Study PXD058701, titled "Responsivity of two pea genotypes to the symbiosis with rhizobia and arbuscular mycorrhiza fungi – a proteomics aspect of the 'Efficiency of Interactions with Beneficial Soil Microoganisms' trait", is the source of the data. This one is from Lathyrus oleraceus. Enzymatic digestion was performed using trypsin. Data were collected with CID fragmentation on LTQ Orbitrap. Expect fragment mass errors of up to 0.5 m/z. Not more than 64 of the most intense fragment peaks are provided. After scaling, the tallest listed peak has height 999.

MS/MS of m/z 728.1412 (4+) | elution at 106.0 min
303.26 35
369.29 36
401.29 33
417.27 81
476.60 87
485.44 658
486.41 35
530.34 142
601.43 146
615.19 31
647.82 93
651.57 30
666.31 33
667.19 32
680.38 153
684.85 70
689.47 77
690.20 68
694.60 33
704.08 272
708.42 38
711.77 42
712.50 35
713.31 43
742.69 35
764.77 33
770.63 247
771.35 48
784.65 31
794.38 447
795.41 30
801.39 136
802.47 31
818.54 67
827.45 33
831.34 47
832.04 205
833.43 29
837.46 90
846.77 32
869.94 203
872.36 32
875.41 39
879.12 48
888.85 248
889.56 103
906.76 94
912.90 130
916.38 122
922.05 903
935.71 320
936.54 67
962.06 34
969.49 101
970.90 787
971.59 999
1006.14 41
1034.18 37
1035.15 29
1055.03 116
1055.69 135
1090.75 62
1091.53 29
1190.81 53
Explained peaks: 303.26 (y3) | 417.27 (y4) | 485.44 (y10(2+)) | 530.34 (y5) | 601.43 (y6) | 647.82 (b18(3+)) | 680.38 (b19(3+)) | 704.08 (b20(3+)) | 712.50 (y7-H2O) | 770.63 (b22(3+)) | 794.38 (b23(3+)) | 801.39 (y8) | 802.47 (y8 isotope) | 832.04 (b24(3+)) | 837.46 (y24(3+)) | 869.94 (b16-H2O(2+) or b25(3+)) | 872.36 (y9) | 879.12 (b16(2+)) | 888.85 (b26(3+)) | 922.05 (b27(3+)) | 935.71 (b17(2+)) | 969.49 (y10) | 970.90 (b18(2+)) | 1055.03 (b20(2+)) | 1090.75 (b21(2+)) | 1190.81 (b23(2+))
Putative peptide: GVMLGPDQHVILHMLDIAPAAEALNGVK
Estimated confidence: 99%
Runners-up: none found
Molecular formula: C129H213N35O37S2
Calculated mass: 2908.5303 Da
Intensity explained: 66%
Cleavages seen: 13 of 27
Measured neutral mass: 2908.536 Da